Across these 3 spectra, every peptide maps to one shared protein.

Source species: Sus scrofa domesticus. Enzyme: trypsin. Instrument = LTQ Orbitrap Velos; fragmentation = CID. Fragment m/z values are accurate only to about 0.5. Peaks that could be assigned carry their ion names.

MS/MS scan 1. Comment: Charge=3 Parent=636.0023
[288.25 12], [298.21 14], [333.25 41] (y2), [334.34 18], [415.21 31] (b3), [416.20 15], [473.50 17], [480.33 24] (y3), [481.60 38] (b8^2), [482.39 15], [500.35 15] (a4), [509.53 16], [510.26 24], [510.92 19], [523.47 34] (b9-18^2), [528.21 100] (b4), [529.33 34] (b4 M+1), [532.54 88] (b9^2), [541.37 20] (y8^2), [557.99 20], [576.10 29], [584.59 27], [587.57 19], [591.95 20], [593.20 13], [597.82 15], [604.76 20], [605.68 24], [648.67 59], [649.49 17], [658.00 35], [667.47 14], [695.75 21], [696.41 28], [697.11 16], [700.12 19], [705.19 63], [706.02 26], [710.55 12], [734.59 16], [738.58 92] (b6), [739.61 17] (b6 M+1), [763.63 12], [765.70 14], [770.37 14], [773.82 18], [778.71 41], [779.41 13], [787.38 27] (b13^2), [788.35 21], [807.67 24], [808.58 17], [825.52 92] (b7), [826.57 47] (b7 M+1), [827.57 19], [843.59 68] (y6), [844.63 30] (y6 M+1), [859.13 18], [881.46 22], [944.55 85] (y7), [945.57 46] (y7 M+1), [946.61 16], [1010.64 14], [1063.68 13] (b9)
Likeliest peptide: REEIPLSHTYSIFWK, 0.99

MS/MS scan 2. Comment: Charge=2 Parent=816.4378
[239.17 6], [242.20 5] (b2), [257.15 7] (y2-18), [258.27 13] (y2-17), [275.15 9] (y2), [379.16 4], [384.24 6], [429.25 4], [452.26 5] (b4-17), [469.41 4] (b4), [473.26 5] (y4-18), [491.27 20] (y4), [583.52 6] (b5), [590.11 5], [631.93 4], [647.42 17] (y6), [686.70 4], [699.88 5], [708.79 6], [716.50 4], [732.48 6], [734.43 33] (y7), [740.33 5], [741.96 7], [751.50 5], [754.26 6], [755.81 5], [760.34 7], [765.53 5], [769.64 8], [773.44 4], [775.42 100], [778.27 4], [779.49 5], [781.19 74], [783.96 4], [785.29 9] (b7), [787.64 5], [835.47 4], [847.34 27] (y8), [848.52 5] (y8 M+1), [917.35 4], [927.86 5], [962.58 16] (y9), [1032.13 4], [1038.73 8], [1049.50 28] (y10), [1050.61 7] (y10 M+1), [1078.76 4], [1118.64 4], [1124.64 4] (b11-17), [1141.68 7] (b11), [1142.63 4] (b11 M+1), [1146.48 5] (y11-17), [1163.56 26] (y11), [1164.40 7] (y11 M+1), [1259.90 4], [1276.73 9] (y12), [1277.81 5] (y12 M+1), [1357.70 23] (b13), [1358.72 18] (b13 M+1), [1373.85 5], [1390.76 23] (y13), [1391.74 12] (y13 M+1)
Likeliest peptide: LKNLNSDISGVTDQK, 0.90

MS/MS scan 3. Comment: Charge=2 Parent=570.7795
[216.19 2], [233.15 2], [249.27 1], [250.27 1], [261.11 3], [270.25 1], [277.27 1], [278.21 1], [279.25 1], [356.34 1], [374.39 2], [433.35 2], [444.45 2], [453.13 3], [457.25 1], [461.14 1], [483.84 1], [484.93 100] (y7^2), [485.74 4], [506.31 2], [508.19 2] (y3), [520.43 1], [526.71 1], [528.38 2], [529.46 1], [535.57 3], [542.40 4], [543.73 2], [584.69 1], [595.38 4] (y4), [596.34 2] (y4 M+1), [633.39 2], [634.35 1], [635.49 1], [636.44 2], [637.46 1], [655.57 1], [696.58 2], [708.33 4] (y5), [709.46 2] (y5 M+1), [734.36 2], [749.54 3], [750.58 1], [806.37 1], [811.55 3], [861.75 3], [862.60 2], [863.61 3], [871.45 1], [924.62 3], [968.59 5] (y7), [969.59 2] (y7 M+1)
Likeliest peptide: TAPYLSWM[Oxidation]R, 0.99

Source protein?
Uncharacterized protein (A0A8D0IXJ1).

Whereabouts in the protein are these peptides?
LKNLNSDISGVTDQK (74-88), REEIPLSHTYSIFWK (126-140), TAPYLSWMR (237-245).

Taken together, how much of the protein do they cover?
The peptides include 39 of the 277 residues of the protein (14%).